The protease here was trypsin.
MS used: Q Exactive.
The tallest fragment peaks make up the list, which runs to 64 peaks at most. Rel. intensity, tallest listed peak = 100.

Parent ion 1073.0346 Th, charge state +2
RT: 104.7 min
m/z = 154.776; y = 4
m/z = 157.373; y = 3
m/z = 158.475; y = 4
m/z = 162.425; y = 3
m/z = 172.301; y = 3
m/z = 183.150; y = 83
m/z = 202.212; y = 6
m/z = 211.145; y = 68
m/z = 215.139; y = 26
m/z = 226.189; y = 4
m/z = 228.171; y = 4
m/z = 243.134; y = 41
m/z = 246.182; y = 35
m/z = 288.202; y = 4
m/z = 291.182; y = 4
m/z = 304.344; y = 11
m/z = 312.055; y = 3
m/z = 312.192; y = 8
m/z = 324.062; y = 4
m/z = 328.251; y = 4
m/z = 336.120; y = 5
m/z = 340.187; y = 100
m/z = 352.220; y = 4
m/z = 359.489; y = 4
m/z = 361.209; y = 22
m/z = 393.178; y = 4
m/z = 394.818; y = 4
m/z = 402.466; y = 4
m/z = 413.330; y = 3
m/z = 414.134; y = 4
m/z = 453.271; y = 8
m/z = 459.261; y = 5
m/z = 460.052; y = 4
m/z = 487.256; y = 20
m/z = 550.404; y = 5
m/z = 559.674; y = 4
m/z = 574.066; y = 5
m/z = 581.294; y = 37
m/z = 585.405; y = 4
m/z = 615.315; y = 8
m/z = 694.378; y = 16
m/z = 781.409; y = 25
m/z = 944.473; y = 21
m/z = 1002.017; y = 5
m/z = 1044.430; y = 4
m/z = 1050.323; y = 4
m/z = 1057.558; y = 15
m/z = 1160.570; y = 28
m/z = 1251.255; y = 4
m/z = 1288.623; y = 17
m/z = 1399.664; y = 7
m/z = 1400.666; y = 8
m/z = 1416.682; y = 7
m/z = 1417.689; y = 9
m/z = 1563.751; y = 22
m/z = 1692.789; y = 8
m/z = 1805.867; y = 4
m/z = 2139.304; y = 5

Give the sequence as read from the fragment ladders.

The neutral mass is 2144.055 Da for the 2+ precursor at m/z 1073.0346.

y ladder as read from the C-terminus, with water plus a proton (19.018) as the base:
y2 246.182: +227.164 = a gap (could be K + V, in either order)
y3 361.209: +115.027 = D
y5 581.294: +220.085 = a gap (could be G + Y, in either order)
y6 694.378: +113.084 = L/I
y7 781.409: +87.031 = S
y8 944.473: +163.064 = Y
y9 1057.558: +113.085 = L/I
y10 1160.570: +103.012 = C
y11 1288.623: +128.053 = Q
y12 1416.682: +128.059 = Q
y13 1563.751: +147.069 = F
y14 1692.789: +129.038 = E
y15 1805.867: +113.078 = L/I
From: last y ion; to: whole peptide (MH+); difference: 339.19 = an unresolved gap

b series from the N-terminal end, starting value H+ (1.007):
b2 243.134: +242.127 = a gap (could be E + L/I, or K + N, in either order)
b3 340.187: +97.053 = P
b4 453.271: +113.084 = L/I

These steps get as far as <242.127>PLEFQQCLYSL<220.085>D<227.164>, leaving the gaps open. Mass does not tell L from I, so L stands for either.

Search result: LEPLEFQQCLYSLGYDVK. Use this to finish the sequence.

LE accounts for the 242.127 gap (calc. 242.127).
GY accounts for the 220.085 gap (calc. 220.085).
VK accounts for the 227.164 gap (calc. 227.163).
The whole peptide comes to 2144.050 Da, against 2144.055 measured.

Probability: 0.99
Interpreted peaks: int PL-CO = 183.150, int PL = 211.145, a2+ = 215.139, y2-H2O+ = 228.171, b2+ = 243.134, y2+ = 246.182, a3+ = 312.192, int GYD = 336.120, b3+ = 340.187, y3+ = 361.209, b4+ = 453.271, int PLEF = 487.256, y5+ = 581.294, int PLEFQ = 615.315, y6+ = 694.378, y7+ = 781.409, y8+ = 944.473, y9+ = 1057.558, y10+ = 1160.570, y11+ = 1288.623, y12-NH3+ = 1399.664, y12-NH3+ isotope = 1400.666, y12+ = 1416.682, y12+ isotope = 1417.689, y13+ = 1563.751, y14+ = 1692.789, y15+ = 1805.867